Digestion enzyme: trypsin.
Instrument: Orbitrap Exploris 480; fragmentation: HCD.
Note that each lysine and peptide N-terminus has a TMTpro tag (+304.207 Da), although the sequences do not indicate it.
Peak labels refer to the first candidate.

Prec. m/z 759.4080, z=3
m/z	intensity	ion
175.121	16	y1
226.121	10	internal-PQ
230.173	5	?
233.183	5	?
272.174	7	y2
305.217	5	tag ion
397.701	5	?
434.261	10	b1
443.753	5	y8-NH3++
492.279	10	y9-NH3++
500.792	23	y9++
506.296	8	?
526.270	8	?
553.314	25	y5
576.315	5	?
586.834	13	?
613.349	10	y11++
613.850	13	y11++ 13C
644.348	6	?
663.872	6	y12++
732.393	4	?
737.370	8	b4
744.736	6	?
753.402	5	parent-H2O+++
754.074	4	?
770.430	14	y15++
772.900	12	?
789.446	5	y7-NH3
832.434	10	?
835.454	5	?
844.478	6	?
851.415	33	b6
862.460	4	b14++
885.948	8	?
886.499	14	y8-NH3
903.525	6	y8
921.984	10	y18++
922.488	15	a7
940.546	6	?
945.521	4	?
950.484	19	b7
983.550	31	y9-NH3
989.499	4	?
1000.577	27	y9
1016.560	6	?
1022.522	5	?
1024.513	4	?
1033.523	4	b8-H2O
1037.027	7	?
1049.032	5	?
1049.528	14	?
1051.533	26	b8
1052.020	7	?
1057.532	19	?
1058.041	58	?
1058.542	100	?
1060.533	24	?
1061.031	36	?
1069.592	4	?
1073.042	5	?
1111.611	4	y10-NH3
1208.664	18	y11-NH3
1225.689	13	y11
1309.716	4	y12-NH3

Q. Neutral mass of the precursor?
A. First m/z − 1.00728, then × 3: 2275.202 Da.

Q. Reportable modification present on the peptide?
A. Modifications to report: none.

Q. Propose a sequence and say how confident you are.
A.
1) ESSEGGVTPQPPPRPPSPR: near certain
Further peaks fit a co-eluting peptide: SNPEGAEDRALGAQASVGSR [z=3] - b2 506.296, y6 576.315, b4 732.393, y9 832.434, y10 945.521, b7 989.499, y11 1016.560